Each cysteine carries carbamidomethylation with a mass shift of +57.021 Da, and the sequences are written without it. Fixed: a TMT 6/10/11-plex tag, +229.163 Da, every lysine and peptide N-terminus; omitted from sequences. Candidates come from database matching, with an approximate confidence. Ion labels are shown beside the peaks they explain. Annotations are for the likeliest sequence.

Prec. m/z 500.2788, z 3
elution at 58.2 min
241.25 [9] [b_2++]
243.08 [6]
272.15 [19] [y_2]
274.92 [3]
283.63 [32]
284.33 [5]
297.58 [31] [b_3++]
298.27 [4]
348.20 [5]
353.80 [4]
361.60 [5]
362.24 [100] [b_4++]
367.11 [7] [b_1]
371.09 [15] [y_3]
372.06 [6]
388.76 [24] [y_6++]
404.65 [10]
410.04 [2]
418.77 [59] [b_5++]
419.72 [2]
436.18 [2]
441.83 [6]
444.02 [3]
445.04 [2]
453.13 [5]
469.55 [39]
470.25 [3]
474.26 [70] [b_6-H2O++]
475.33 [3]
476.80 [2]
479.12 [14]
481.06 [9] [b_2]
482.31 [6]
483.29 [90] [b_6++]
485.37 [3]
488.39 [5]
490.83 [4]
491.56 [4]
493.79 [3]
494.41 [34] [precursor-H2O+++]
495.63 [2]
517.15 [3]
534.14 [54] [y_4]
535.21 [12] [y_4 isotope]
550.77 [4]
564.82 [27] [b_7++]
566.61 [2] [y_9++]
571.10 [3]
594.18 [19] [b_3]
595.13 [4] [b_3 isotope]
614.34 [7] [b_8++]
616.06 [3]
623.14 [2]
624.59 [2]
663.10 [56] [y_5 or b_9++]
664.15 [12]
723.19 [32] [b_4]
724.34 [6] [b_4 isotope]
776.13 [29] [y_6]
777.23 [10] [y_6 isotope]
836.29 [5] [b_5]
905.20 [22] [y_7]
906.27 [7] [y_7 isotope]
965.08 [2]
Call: HNIEIEYVPR
Conf.: confident, 99%
Molecular formula: C65[13C]4H108N17[15N]O19 | Calculated mass: 1497.8143 Da | Precursor error: +0.2 ppm | Explained intensity: 77% | Cleavages seen: 8 of 9 | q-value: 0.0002 | Taxon: Mus musculus | Precursor neutral mass: 1497.815 Da | Residues whose order the peaks leave open: P9-R10

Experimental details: This one is from Mus musculus. The protein sample was treated with trypsin for digestion. Fragment ions were generated by CID. Fragment masses are of low resolution, good to about 0.5 m/z.